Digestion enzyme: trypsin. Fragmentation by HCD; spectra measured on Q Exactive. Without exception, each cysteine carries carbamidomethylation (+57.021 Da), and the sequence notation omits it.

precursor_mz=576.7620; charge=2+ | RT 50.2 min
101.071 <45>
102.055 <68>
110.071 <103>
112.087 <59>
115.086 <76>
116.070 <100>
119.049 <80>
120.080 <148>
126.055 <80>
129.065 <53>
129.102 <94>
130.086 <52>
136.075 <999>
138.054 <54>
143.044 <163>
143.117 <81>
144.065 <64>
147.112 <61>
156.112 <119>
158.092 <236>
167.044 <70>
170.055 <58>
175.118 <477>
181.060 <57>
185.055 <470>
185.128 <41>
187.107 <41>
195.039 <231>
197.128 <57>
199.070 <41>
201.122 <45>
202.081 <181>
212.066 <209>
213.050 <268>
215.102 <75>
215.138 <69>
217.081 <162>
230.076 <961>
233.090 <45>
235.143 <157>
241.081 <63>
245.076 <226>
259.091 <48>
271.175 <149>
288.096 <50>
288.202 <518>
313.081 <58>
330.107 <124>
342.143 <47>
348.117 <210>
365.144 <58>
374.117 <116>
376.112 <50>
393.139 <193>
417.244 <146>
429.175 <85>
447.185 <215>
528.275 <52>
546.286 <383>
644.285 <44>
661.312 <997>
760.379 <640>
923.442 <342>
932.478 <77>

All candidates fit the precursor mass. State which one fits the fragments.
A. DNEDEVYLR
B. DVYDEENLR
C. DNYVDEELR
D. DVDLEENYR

C, that is, DNYVDEELR.

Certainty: high
Interpreted peaks:
102.055,E immonium
112.087,R-NH3 immonium
136.075,Y immonium
158.092,y1-NH3
175.118,y1
187.107,internal-VD-CO
202.081,a2
212.066,b2-H2O
213.050,b2-NH3
215.102,internal-VD
217.081,internal-DE-CO
230.076,b2
241.081,internal-EE-H2O
245.076,internal-DE
259.091,internal-EE
271.175,y2-NH3
288.202,y2
365.144,a3
374.117,internal-DEE
376.112,b3-NH3
393.139,b3
417.244,y3
528.275,y4-H2O
546.286,y4
644.285,y5-NH3
661.312,y5
760.379,y6
923.442,y7